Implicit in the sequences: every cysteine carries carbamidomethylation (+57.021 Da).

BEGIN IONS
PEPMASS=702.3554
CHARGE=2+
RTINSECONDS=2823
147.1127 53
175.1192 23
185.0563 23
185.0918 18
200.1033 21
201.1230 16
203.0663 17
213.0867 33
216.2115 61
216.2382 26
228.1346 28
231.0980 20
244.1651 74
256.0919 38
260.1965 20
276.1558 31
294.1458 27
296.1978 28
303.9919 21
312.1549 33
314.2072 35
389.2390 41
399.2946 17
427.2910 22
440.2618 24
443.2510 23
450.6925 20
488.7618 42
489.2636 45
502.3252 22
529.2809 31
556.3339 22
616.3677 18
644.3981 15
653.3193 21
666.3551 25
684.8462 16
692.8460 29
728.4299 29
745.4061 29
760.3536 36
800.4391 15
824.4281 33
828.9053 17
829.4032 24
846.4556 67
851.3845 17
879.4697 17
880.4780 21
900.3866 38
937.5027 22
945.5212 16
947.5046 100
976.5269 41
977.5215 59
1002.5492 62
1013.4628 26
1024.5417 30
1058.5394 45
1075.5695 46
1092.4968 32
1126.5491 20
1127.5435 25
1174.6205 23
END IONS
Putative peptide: DSAQGSDVSLTVPK
Match confidence: probable
Mods: none
Chemical formula: C58H98N16O24
Monoisotopic mass: 1402.6940 Da
Bond coverage: 6 of 13
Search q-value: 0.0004
Measured neutral mass: 1402.696 Da
Order not shown by the fragments: D1-S2, A3-Q4, S6-V8, S9-V12
Ion assignments: y1 = 147.1127, b2-H2O = 185.0563, b2 = 203.0663, y2 = 244.1651, b3-H2O = 256.0919, y6 = 644.3981, y9 = 945.5212, y10 = 1002.5492

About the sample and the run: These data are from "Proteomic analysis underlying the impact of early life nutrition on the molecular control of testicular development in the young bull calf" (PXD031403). The sample analysed here came from Bos taurus. Recorded for this sample: material: testes parenchyma. The digestion used trypsin. For these measurements the instrument was Q Exactive and fragmentation was done by HCD.